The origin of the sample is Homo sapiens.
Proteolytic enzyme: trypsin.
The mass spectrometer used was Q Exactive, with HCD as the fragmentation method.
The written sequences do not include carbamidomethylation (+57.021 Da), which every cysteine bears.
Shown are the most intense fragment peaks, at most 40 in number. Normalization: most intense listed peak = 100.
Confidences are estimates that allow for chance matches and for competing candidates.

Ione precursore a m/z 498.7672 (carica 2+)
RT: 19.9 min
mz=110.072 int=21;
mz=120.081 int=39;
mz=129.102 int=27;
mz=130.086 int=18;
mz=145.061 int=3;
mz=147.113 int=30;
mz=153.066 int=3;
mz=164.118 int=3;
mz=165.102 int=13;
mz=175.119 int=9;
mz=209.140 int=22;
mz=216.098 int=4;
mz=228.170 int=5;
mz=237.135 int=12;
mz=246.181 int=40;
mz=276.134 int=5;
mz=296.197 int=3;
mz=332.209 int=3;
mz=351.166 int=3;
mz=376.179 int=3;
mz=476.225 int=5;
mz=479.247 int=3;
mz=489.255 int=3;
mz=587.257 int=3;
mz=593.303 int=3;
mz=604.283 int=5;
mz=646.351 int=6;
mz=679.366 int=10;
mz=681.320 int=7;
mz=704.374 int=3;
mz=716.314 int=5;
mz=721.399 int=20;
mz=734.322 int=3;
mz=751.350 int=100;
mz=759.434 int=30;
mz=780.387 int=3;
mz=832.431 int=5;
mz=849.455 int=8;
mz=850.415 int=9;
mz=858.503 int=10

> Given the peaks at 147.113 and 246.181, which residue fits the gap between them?
With a residue mass of 99.068, valine (V) matches the gap of 99.068.

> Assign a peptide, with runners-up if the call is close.
FQGRFDVK [99%]

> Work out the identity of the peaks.
b6 (751.350), y2 (246.181), F immonium (120.081), y1 (147.113), y1-H2O (129.102), y6 (721.399), y1-NH3 (130.086), b7 (850.415), y7 (849.455), int GRFD (476.225), y2-H2O (228.170), y7-NH3 (832.431), b2 (276.134), b4 (489.255), b6-NH3 (734.322), y6-NH3 (704.374), b6++ (376.179)

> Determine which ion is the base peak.
Identity of m/z 751.350: b6 - the first 6 residues (FQGRFD), charge 1+.